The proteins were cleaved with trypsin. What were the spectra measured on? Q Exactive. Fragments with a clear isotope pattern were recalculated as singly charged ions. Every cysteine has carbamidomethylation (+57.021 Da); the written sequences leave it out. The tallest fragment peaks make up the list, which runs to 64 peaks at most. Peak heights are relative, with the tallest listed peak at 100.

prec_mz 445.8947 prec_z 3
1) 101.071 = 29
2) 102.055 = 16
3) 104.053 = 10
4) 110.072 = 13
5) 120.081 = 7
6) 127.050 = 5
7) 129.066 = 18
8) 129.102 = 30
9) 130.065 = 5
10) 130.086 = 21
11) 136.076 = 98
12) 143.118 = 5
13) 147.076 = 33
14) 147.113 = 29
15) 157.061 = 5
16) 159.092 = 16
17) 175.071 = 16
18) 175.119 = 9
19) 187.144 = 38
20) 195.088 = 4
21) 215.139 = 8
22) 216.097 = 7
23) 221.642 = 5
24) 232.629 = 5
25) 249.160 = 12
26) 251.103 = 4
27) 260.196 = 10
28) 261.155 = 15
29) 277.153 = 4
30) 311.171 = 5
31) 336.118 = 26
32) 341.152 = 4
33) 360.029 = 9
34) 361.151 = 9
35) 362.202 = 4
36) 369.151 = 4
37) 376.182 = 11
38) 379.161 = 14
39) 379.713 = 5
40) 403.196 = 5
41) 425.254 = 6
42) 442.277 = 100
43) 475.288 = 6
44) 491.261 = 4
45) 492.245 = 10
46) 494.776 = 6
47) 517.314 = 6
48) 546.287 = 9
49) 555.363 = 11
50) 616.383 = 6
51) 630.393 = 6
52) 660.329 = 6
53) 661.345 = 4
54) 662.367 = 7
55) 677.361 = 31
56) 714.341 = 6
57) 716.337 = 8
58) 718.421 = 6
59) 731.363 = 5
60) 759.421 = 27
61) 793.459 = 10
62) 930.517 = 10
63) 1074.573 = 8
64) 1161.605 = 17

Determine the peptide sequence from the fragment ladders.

Charge 3+ and m/z 445.8947 put the neutral mass of the precursor at 1334.662 Da.

y series, read from the C-terminus, beginning at water plus a proton (19.018):
y1 147.113: +128.095 = K
y2 260.196: +113.083 = L/I
y4 517.314: +257.118 = a gap, perhaps A + W, or E + K, or E + Q
y5 630.393: +113.079 = L/I
y6 793.459: +163.066 = Y
y7 930.517: +137.058 = H
y9 1074.573: +144.056 = a gap, perhaps G + S
y10 1161.605: +87.032 = S
Delta (MH+ - last y): 174.06 = a gap consistent with S + S

Result: [gap 174.06]S[gap 144.056]HYL[gap 257.118]LK, incomplete where a mass is shown. L = Leu or Ile.

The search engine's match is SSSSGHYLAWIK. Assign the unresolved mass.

174.06 Da is SS, whose residues add up to 174.064.
144.056 Da is SG, whose residues add up to 144.053.
257.118 Da is AW, whose residues add up to 257.116.
The whole peptide comes to 1334.662 Da, against 1334.662 measured.

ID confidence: 99%
Fragment ions: imm H (110.07) | y1-H2O (129.10) | y1-NH3 (130.09) | imm Y (136.08) | a2 (147.08) | y1 (147.11) | b2-H2O (157.06) | imm W (159.09) | b2 (175.07) | y2 (260.20) | internal-SSGH (369.15) | y4 (517.31) | y5 (630.39) | y6 (793.46) | y7 (930.52) | y9 (1074.57) | y10 (1161.61)